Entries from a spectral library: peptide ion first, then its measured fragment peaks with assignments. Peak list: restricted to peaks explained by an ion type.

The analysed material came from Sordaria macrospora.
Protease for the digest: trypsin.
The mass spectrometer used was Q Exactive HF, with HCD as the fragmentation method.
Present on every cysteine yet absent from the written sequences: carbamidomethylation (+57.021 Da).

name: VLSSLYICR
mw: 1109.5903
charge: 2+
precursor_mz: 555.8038
moz: [86.097, 185.165, 898.446, 611.300, 213.160, 136.076, 724.382, 175.119, 811.414, 318.125, 448.237, 201.123, 1011.527, 335.149]
RelativeIntensity: [100, 97, 81, 33, 29, 23, 19, 19, 16, 14, 6, 6, 5, 4]
annotation: ["imm L/I", "a2", "y7", "y4", "b2", "imm Y", "y5", "y1", "y6", "y2-17", "y3", "internal LS", "y8", "y2"]
How sure: 99%

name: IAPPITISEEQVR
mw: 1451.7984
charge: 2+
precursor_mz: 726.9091
moz: [961.495, 1171.636, 183.150, 747.366, 1074.588, 634.848, 860.444, 211.144, 308.197, 175.119, 531.291, 312.192, 1268.667, 157.134, 660.327, 195.114, 185.129, 586.327, 215.138, 167.118, 402.246, 169.098]
RelativeIntensity: [100, 90, 61, 53, 38, 37, 32, 28, 25, 23, 12, 11, 11, 10, 8, 7, 7, 7, 6, 6, 6, 5]
annotation: ["y8", "y10", "internal PI-28", "y6", "y9", "y11^2+", "y7", "internal PI", "internal PPI", "y1", "y4", "internal PIT", "y11", "a2", "y5", "internal PP", "b2", "y10^2+", "internal IT", "b2-18", "y3", "internal AP"]
How sure: 99%

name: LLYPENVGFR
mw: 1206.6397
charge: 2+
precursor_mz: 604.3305
moz: [818.417, 136.076, 199.181, 86.097, 227.176, 981.476, 721.362, 592.322, 379.209, 120.082, 175.119, 199.108, 409.710, 341.147, 233.129, 227.103, 575.290, 1094.556, 261.125, 440.218, 478.278, 84.045, 801.391, 322.188]
RelativeIntensity: [100, 74, 65, 60, 45, 26, 19, 17, 11, 9, 7, 7, 6, 4, 3, 3, 3, 3, 2, 2, 2, 2, 2, 2]
annotation: ["y7", "imm Y", "a2", "imm L/I", "b2", "y8", "y6", "y5", "y3", "imm F", "y1", "internal PE-28", "y7^2+", "internal PEN", "internal YP-28", "internal PE", "y5-17", "y9", "internal YP", "internal PENV", "y4", "imm E-18", "y7-17", "y2"]
How sure: 99%

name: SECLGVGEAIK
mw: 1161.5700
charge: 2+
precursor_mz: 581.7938
moz: [673.389, 133.043, 189.088, 246.127, 377.112, 786.472, 517.298, 217.082, 946.505, 147.113, 258.109, 260.198, 331.235, 86.097, 331.144, 274.124, 129.102, 499.288, 130.087, 187.071, 371.194, 84.082, 349.118, 84.046]
RelativeIntensity: [100, 89, 67, 48, 48, 40, 39, 33, 27, 24, 22, 19, 19, 17, 16, 14, 13, 12, 11, 7, 7, 6, 3, 3]
annotation: ["y7", "imm C(cam)", "a2", "internal CL-28", "b3", "y8", "y5", "b2", "y9", "y1", "internal GEA", "y2", "y3", "imm L/I", "internal CLG", "internal CL", "y1-18", "y5-18", "y1-17", "internal GE", "internal GEAI", "imm K-17", "a3", "imm E-18"]
How sure: 99%